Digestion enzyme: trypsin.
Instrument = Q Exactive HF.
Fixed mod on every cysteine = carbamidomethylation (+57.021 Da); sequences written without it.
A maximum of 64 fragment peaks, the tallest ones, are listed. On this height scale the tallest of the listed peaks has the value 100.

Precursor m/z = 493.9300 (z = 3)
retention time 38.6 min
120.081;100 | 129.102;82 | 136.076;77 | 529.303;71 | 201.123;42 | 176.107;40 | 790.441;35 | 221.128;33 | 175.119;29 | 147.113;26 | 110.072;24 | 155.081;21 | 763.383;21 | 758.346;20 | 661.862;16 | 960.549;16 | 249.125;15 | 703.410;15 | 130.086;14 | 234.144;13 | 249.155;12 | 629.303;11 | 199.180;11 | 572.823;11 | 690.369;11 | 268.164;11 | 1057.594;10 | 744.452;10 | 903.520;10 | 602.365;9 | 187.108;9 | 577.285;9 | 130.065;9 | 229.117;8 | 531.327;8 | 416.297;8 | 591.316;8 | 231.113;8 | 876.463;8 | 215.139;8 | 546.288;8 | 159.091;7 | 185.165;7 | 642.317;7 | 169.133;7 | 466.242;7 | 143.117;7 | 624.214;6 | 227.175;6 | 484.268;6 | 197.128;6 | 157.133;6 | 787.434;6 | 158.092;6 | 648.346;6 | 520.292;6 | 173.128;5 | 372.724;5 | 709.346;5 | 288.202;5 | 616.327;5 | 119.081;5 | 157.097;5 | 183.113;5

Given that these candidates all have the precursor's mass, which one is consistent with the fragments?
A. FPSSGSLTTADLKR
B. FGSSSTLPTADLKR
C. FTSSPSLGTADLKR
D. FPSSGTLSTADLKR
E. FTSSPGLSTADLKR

E = FTSSPGLSTADLKR.

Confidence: confident, 99%
Interpreted peaks: y1 = 175.119, y3 = 416.297, y4 = 531.327, y5 = 602.365, y6 = 703.410, y7 = 790.441, y8 = 903.520, y9 = 960.549, y10 = 1057.594, y10++ = 529.303, y11++ = 572.823, y12++ = 616.327, b2 = 249.125, y1-NH3 = 158.092, y10-H2O++ = 520.292, b2-H2O = 231.113, a2 = 221.128, int. PGL = 268.164, imm F = 120.081